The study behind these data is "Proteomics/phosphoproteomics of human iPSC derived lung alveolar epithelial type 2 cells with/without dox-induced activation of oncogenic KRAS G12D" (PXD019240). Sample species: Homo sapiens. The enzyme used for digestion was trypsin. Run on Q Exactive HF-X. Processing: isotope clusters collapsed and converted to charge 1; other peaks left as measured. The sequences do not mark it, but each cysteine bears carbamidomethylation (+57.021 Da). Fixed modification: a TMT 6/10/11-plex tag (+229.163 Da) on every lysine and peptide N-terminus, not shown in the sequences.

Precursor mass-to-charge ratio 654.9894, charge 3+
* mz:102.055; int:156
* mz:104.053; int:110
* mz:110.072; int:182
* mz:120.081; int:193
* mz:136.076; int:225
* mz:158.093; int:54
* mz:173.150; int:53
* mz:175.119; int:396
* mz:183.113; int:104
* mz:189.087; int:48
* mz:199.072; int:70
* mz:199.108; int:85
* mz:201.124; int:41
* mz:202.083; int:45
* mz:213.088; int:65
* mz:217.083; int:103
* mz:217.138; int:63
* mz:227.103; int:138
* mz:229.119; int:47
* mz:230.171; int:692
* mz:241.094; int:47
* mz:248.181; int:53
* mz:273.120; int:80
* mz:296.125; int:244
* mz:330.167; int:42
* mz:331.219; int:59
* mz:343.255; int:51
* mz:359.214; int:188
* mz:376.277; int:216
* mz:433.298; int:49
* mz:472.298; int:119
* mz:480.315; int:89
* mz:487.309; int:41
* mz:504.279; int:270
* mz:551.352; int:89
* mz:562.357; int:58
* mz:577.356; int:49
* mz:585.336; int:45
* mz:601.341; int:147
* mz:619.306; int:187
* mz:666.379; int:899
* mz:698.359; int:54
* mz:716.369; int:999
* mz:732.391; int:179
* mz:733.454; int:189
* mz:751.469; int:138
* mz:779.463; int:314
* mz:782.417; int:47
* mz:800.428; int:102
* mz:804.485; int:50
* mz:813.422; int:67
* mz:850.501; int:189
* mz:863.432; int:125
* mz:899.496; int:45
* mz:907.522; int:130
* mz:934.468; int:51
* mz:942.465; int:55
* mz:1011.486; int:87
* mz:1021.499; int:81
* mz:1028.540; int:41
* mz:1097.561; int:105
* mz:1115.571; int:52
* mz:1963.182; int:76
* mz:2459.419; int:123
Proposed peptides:
- ELEDPESAMLDTLDR 0.99
PTMs: only the fixed ones
Elemental formula: C79[13C]4H136N19[15N]O32S
Monoisotopic mass: 1961.9455 Da
Bonds covered: 12 of 14
Protein match: Spermatogenesis-associated serine-rich protein 2 (SPATS2, Q86XZ4)
Taxon: Homo sapiens
Fragment annotation:
- 175.119: y1
- 504.279: y4
- 619.306: y5
- 732.391: y6
- 863.432: y7
- 934.468: y8
- 1021.499: y9
- 359.214: b1
- 472.298: b2
- 601.341: b3
- 716.369: b4
- 813.422: b5
- 942.465: b6
- 158.093: y1-17
- 273.120: y2-17
- 698.359: b4-18
- 1011.486: b7-18
- 331.219: a1
- 330.167: internal LDT
- 102.055: imm. E
- 104.053: imm. M
- 230.171: tag ion